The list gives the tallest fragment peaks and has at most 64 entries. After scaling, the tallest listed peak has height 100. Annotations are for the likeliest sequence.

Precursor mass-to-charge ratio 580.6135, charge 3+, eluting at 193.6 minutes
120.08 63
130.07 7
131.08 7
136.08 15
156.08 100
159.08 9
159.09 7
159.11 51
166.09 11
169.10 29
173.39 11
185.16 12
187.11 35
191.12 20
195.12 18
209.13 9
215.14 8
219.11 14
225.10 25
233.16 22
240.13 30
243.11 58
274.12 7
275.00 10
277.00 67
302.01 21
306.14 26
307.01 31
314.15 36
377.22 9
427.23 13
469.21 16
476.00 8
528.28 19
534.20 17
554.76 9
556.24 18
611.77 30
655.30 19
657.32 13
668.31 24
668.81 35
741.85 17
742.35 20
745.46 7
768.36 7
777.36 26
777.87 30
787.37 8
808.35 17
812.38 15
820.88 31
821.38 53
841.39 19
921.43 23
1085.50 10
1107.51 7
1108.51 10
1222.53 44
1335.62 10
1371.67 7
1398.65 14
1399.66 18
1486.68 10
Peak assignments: 156.08 y1 +H, 243.11 y2 +S, 314.15 y3 +A, 427.23 y4 +I, 528.28 y5 +T, 657.32 y6 +E, 1222.53 y10, 611.77 y10++, 1335.62 y11 +I, 668.31 y11++, 741.85 y12++ +F, 777.36 y13++ +A, 820.88 y14++ +S, 187.11 b2 +VS, 655.30 b6, 841.39 b7 +W, 225.10 y2-H2O, 169.10 b2-H2O, 240.13 b3-H2O, 159.11 a2, 131.08 int SA-CO, 159.08 int SA, 191.12 int AF-CO, 215.14 int TI, 219.11 int AF, 306.14 int SAF, 469.21 int AFID[Cation:Na], 120.08 F immonium, 159.09 W immonium, 668.81 y11++ isotope, 742.35 y12++ isotope, 777.87 y13++ isotope, 821.38 y14++ isotope
Possible peptides:
* VSAFIDWIEETIASH with a sodium ion in place of a proton (+21.982 Da); the site is not settled, probable

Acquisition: Sample conditions: organism: human gut microbiota; material: fecal microbes (stool). The protein sample was treated with trypsin for digestion. Fragmentation was carried out by HCD, with Orbitrap Fusion as the instrument.